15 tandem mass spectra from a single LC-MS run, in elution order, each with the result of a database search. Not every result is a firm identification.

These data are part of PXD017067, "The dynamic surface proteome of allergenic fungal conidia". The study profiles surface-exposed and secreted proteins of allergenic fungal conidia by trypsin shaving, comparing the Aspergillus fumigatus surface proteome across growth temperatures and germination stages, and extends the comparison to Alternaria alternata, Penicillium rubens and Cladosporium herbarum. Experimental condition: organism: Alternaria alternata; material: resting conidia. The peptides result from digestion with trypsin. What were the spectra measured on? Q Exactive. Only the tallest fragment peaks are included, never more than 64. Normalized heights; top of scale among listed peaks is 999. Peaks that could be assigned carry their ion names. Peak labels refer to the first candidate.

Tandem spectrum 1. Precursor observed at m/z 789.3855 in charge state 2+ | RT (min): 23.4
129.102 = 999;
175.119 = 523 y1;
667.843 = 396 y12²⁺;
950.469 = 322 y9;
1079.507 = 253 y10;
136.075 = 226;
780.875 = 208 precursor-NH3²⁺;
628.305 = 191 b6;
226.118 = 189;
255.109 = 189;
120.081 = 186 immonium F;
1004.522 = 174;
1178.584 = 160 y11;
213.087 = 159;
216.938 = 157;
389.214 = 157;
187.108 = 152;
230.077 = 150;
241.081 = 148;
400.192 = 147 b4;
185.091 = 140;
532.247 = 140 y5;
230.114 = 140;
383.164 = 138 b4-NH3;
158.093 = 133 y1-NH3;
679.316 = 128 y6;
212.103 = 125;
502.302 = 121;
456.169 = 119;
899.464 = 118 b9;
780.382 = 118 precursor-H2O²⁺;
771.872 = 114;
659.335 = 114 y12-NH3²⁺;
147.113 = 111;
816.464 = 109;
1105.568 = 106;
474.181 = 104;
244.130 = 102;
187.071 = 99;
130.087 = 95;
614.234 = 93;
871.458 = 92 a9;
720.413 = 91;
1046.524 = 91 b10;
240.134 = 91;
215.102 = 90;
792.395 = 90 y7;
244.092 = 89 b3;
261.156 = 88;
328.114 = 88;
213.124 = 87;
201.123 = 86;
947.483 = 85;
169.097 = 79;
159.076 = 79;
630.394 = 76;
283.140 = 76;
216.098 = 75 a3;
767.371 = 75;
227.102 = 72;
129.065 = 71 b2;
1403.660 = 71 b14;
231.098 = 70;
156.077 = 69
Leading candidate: GADRVEGTLFGNGER
Match confidence: 0.99
Lower-ranked matches: none found
Monoisotopic mass: 1576.7594 Da
Precursor mass error: -1.9 ppm
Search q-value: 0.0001

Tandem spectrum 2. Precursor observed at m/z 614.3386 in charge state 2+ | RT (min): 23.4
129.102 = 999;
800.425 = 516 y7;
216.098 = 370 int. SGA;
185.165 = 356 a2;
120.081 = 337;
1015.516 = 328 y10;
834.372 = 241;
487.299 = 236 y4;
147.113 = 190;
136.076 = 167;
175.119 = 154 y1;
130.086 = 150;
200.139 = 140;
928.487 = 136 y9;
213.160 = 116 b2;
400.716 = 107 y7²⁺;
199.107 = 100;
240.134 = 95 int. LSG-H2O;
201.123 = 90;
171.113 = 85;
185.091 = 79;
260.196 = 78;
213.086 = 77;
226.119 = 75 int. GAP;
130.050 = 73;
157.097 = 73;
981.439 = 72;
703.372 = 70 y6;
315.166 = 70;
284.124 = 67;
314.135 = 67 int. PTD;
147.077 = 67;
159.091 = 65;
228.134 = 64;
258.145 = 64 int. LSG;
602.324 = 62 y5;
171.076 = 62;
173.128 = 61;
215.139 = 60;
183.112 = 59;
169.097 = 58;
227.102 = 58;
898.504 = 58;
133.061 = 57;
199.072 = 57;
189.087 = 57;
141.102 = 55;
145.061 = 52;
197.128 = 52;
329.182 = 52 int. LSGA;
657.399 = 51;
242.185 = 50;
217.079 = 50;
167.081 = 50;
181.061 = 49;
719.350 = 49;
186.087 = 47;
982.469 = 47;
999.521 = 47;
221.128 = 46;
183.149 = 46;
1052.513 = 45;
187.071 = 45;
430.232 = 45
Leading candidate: VLSGAPTDLQAR
Match confidence: 0.99
Lower-ranked matches: none found
Monoisotopic mass: 1226.6619 Da
Precursor mass error: +0.6 ppm
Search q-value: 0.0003

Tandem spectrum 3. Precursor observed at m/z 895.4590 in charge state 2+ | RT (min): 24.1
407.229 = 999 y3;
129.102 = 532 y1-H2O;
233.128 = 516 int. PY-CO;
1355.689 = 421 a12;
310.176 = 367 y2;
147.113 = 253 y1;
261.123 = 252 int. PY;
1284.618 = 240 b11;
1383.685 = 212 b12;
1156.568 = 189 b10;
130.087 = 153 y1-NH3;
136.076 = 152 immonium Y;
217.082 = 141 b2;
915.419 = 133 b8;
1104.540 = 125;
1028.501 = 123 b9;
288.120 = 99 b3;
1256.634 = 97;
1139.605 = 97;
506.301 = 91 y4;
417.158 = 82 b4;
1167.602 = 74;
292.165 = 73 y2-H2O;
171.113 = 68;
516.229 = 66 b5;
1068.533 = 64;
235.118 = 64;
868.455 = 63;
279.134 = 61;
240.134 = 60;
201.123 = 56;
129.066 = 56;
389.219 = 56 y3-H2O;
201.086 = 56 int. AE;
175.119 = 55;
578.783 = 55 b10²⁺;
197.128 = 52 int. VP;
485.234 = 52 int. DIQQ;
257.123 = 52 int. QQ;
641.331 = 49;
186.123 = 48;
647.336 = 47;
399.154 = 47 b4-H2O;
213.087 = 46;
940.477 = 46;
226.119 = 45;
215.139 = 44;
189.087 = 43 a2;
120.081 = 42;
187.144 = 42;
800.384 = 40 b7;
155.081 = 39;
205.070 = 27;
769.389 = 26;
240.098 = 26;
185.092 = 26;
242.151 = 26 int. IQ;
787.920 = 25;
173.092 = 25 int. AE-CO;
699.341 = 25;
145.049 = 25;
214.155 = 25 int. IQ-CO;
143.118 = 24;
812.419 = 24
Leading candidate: TDAEVQRDIQQVPYK
Match confidence: 0.99
Lower-ranked matches: none found
Monoisotopic mass: 1788.9006 Da
Precursor mass error: +1.6 ppm
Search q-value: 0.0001

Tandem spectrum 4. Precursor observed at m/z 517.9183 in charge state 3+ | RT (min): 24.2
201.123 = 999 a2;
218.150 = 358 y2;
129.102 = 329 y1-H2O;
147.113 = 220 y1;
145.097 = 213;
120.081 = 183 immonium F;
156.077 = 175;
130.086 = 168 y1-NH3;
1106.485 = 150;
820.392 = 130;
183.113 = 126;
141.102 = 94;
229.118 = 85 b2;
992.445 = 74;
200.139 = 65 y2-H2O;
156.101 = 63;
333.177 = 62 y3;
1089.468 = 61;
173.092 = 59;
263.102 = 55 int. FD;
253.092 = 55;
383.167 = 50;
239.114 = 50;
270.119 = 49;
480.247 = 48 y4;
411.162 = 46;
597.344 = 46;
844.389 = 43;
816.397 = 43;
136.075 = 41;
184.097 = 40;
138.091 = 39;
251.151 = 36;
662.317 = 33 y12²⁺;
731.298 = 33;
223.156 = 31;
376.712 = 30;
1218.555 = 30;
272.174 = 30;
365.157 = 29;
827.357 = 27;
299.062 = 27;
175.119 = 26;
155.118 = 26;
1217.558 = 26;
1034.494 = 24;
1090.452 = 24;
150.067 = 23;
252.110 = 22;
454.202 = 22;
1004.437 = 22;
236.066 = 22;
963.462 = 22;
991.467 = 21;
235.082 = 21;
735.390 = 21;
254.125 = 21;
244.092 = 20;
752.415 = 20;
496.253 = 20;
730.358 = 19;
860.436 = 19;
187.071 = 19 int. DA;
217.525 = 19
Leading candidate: DLNGDNRSSIFDAK
Match confidence: 0.90
Lower-ranked matches: none found
Monoisotopic mass: 1550.7325 Da
Precursor mass error: +0.4 ppm
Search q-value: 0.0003

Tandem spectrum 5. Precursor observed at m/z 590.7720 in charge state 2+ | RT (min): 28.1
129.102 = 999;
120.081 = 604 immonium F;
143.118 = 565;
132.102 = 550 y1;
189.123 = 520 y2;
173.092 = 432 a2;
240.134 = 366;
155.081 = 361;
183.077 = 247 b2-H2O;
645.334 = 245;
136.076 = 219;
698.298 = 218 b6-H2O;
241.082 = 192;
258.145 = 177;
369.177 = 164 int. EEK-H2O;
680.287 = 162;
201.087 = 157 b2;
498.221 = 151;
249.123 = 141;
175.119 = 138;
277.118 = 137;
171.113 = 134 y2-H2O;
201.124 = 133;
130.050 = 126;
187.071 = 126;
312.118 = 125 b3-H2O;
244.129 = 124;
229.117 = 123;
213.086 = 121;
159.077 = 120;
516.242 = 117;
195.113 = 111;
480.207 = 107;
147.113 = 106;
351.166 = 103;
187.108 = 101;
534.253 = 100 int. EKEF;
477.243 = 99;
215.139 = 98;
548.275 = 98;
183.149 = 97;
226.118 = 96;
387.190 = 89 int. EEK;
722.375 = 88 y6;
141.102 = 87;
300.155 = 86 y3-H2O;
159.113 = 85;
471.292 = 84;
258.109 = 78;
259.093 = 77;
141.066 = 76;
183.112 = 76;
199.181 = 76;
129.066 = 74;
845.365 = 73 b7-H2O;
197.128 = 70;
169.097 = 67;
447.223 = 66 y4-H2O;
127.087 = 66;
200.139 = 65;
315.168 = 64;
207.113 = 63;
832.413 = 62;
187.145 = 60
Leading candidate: EAEEKEFEGL
Match confidence: 0.80
Lower-ranked matches: none found

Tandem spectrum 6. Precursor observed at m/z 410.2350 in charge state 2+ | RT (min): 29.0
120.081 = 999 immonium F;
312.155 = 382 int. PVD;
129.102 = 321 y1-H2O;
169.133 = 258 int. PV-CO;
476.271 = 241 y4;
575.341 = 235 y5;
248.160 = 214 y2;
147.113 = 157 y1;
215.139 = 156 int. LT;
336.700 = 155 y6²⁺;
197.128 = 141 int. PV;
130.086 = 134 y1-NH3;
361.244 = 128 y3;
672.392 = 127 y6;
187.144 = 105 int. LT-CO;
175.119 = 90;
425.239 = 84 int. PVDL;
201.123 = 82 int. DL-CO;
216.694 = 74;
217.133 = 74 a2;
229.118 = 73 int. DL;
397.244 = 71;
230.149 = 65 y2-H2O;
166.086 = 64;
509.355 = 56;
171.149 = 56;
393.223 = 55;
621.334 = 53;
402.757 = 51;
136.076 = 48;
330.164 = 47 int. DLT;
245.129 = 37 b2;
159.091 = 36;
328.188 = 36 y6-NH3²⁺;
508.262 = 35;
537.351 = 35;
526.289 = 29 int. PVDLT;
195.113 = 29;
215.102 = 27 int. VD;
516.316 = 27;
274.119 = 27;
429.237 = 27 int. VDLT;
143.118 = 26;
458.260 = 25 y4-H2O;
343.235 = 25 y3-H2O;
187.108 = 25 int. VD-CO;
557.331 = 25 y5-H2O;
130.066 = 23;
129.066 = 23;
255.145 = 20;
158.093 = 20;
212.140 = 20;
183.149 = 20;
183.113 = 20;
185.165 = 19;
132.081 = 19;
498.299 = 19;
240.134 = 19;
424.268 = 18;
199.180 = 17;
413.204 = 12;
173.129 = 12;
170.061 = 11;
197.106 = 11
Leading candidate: FPVDLTK
Match confidence: 0.99
Lower-ranked matches: none found
Monoisotopic mass: 818.4538 Da
Precursor mass error: +2.0 ppm
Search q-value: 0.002

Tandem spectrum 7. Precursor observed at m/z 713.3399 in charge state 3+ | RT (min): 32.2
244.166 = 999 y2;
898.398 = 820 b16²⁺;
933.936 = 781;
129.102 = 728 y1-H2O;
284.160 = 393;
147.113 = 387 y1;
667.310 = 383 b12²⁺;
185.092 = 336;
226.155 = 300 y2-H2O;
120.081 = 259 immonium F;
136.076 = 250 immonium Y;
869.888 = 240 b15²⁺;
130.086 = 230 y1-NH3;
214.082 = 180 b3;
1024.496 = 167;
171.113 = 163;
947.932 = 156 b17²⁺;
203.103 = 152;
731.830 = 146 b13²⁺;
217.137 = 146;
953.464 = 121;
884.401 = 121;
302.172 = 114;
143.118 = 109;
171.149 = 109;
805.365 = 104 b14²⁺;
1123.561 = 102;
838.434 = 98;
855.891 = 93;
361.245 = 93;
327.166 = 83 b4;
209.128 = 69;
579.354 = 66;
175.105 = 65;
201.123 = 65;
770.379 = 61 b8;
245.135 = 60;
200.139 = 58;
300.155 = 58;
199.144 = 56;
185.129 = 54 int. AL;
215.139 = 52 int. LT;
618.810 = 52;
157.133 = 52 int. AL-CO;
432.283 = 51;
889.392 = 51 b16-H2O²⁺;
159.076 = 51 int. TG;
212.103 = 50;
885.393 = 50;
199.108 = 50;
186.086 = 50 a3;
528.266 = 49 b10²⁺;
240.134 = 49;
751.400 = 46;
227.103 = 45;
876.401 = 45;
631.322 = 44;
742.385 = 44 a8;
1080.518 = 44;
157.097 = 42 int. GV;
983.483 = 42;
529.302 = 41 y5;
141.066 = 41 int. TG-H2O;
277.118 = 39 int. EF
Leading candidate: [Formyl]-GGALTGREERYDEFEGVPK
Match confidence: 0.80
Lower-ranked matches: none found

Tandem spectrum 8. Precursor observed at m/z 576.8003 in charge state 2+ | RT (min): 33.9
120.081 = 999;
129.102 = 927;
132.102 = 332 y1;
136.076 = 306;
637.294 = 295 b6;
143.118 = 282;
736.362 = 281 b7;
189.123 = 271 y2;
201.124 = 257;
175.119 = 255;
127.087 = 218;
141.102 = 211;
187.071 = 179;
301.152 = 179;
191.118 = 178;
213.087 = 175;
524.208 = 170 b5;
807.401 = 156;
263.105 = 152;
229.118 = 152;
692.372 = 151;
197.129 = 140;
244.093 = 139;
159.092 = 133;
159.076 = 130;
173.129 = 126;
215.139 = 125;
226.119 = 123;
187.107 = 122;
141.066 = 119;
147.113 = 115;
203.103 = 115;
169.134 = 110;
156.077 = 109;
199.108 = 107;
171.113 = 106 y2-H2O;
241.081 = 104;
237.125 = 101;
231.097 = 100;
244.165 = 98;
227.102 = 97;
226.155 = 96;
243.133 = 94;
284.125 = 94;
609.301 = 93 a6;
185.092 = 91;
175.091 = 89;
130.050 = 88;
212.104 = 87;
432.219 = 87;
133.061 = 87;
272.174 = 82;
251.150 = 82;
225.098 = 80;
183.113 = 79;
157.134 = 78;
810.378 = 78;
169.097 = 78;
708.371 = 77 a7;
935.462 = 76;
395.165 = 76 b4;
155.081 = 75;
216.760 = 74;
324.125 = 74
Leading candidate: AEGHELVVEGL
Match confidence: 0.85
Lower-ranked matches: none found
Monoisotopic mass: 1151.5823 Da
Precursor mass error: +3.3 ppm
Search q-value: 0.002

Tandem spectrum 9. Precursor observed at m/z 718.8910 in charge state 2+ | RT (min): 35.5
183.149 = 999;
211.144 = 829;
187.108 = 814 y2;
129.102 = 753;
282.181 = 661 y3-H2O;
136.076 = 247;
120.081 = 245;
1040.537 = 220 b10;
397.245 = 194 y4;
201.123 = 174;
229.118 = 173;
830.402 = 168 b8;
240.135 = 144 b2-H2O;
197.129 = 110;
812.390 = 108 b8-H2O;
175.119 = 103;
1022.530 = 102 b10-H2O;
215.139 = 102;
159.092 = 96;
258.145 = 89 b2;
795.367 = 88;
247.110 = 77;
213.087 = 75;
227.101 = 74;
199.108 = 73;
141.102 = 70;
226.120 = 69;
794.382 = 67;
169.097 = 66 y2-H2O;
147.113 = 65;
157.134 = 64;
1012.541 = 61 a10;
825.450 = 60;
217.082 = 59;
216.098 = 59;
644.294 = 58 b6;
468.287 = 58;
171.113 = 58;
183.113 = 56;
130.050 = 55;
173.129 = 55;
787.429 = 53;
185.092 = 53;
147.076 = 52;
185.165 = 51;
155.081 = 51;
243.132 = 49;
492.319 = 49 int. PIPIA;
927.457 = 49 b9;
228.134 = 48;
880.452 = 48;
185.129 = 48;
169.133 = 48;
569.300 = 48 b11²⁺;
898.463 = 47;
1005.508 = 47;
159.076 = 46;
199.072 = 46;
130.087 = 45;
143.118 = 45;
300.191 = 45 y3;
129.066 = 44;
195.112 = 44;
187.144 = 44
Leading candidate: EKSNGQSVPIPIAP
Match confidence: 0.99
Lower-ranked matches: none found
Monoisotopic mass: 1435.7671 Da
Precursor mass error: +0.2 ppm
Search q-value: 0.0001

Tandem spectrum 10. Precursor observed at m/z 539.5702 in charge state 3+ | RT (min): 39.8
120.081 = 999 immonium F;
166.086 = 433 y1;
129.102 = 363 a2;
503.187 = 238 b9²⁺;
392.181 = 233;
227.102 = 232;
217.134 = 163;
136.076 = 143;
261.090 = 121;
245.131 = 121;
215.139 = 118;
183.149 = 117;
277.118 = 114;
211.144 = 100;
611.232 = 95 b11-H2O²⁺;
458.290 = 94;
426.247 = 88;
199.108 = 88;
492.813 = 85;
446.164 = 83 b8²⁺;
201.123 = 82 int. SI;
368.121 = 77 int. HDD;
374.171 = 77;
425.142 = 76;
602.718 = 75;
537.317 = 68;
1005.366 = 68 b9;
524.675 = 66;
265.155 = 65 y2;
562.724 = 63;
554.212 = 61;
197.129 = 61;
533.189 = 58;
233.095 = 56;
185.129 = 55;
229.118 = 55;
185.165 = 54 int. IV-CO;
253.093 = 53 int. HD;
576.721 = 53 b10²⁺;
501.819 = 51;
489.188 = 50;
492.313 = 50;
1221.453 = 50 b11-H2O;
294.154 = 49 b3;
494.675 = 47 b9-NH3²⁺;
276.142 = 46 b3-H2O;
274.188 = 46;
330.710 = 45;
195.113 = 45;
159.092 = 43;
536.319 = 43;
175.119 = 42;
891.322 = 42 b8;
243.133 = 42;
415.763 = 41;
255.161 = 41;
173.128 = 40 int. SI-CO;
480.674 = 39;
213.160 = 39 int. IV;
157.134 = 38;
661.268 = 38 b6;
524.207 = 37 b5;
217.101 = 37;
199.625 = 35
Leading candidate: GVHDDHDDNFSIVF
Match confidence: 0.99
Lower-ranked matches: none found
Monoisotopic mass: 1615.6903 Da
Precursor mass error: -0.9 ppm
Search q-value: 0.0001

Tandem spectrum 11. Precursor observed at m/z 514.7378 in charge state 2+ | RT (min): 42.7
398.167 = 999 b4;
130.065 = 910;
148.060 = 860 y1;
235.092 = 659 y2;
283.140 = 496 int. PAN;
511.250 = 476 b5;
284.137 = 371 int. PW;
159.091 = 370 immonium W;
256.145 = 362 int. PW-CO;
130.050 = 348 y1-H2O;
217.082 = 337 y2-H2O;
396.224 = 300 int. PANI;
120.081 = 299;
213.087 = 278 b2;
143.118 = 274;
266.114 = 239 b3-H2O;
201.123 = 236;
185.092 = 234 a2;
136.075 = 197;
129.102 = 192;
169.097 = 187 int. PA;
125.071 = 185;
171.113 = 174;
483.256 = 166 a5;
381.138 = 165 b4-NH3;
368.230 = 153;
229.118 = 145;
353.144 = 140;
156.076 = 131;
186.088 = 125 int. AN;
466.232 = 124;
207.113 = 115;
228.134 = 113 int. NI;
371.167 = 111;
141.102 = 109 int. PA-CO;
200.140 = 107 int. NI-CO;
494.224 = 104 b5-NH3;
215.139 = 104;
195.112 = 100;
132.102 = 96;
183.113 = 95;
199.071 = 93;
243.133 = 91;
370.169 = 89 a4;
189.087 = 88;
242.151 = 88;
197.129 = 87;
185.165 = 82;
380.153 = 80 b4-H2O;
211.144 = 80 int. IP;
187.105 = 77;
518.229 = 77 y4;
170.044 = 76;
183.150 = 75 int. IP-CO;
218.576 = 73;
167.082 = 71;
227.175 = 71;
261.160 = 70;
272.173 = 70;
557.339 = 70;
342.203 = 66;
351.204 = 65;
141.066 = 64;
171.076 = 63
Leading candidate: DPANIPWSE
Match confidence: 0.99
Lower-ranked matches: none found
Monoisotopic mass: 1027.4611 Da
Precursor mass error: -0.0 ppm
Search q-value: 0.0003

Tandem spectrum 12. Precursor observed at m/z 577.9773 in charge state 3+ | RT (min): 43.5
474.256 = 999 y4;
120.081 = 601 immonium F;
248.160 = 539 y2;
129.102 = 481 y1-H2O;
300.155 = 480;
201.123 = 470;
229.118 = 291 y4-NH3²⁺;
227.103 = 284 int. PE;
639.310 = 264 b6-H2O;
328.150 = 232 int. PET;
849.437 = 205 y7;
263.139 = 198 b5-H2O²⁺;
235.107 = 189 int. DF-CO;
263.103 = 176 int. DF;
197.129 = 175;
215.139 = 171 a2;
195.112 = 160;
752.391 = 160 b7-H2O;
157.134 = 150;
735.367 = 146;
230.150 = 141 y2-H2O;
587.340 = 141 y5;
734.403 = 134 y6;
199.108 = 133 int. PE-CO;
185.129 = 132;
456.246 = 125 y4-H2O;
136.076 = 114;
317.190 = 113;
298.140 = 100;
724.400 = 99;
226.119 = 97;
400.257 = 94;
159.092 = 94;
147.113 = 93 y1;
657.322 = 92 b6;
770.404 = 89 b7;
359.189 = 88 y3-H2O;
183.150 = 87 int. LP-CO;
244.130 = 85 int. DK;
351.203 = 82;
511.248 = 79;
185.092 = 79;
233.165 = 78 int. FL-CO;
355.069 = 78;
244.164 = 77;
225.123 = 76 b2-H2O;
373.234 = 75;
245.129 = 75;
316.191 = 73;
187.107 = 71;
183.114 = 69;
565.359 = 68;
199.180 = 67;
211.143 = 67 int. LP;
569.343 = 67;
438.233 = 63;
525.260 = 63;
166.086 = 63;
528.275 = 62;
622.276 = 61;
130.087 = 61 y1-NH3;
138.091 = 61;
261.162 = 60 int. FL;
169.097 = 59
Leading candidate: ELDKGNLLDFLPETK
Match confidence: 0.99
Lower-ranked matches: none found
Monoisotopic mass: 1730.9091 Da
Precursor mass error: +0.6 ppm
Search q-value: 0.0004

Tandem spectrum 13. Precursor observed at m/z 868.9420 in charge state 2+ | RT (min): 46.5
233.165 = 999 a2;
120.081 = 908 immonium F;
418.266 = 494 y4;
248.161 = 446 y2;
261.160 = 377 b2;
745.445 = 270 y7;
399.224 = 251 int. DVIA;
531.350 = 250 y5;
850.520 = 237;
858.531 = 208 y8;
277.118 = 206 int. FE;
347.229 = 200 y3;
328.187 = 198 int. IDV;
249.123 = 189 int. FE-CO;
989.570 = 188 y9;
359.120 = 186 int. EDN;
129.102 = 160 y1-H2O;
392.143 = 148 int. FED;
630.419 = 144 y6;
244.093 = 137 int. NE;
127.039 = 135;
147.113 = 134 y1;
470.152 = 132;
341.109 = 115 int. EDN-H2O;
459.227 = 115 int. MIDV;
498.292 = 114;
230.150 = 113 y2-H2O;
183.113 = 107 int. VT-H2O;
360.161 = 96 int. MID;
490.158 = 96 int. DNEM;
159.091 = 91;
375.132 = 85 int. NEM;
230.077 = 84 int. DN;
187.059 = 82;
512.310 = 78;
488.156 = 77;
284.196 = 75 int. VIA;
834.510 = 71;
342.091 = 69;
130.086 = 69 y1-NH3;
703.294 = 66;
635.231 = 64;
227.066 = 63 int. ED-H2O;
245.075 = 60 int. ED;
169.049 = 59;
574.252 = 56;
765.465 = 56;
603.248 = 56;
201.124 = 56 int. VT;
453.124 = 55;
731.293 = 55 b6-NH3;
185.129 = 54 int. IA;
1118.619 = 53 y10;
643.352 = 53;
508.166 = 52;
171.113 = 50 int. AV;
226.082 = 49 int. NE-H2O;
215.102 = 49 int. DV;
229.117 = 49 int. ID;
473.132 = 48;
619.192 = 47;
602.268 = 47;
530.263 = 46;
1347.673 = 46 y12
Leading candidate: IFEDNEMIDVIAVTK
Match confidence: 0.99
Lower-ranked matches: none found
Monoisotopic mass: 1735.8702 Da
Precursor mass error: -0.5 ppm
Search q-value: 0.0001

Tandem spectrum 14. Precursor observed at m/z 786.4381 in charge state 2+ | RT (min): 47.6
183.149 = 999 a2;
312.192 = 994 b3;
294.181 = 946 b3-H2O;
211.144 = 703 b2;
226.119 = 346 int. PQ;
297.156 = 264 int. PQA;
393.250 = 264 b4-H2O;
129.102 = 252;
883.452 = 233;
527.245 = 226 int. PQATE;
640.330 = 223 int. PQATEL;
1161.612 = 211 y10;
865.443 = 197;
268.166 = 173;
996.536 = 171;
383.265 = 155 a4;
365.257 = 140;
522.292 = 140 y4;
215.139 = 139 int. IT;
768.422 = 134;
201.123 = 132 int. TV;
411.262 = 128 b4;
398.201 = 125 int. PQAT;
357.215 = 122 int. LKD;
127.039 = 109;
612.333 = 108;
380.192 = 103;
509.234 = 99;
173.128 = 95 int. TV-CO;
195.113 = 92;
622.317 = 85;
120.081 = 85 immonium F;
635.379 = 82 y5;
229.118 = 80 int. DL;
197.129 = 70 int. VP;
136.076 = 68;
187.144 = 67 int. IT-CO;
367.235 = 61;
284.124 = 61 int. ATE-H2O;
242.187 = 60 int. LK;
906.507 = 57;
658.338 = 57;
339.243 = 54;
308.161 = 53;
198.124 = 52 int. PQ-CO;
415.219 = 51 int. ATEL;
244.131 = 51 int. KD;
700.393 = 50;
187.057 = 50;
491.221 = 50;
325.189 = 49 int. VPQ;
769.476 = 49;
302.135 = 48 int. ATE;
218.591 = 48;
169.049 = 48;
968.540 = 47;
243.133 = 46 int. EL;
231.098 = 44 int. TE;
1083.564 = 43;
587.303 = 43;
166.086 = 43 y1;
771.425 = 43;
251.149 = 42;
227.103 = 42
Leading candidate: PITVPQATELKDLF
Match confidence: 0.85
Lower-ranked matches: none found
Monoisotopic mass: 1570.8607 Da
Precursor mass error: +0.6 ppm
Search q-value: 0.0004

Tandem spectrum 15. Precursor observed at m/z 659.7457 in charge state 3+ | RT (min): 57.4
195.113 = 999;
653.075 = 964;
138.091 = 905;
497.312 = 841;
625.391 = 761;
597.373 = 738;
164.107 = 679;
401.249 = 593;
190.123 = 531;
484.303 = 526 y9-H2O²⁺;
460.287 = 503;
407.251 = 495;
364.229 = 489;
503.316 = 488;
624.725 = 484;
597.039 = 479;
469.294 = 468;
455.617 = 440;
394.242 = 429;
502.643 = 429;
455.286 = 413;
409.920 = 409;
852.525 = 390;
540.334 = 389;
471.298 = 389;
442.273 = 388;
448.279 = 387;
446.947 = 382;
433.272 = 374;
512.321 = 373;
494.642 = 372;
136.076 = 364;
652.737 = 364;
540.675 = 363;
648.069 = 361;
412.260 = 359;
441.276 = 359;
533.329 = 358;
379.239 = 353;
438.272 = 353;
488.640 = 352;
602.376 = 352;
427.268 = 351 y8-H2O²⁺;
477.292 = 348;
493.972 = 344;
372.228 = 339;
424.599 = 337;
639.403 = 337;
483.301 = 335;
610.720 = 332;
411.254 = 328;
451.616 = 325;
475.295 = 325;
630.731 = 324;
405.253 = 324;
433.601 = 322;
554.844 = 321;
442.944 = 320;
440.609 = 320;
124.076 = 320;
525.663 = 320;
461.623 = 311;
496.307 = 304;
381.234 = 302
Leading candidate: APVLALSLARNAATLRLAR
Match confidence: 0.35
Lower-ranked matches: none found